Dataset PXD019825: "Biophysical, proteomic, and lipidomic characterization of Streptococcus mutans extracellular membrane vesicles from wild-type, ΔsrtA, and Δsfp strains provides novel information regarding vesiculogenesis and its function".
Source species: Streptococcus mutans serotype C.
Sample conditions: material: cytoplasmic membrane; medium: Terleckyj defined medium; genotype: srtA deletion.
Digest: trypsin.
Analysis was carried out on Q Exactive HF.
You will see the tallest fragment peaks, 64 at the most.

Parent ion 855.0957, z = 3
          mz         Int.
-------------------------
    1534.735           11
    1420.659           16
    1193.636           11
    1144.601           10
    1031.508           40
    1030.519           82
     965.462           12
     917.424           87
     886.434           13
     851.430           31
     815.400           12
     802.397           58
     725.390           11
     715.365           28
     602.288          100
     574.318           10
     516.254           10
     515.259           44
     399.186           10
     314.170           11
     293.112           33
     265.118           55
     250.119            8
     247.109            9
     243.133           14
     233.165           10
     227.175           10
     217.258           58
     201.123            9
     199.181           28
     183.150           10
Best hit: EYLEALKGSWNEILDSISPQDR
Probability correct: 0.90
Theoretical neutral mass: 2562.2602 Da
Matched intensity: 69%
Cleavages seen: 8 of 21
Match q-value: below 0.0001
Protein match: DNA-directed DNA polymerase (dnaX, A0AAX1K2P3)
Protein positions: 429-450
Species: Streptococcus mutans
Peak assignments: int(IL-CO) 199.181, int(SI) 201.123, int(IL) 227.175, int(LE) 243.133, a2 265.118, b2 293.112, int(LEA) 314.170, y4 515.259, y5 602.288, y6 715.365, y7 802.397, b14-NH3++ 815.400, y8 917.424, y9 1030.519, b12 1420.659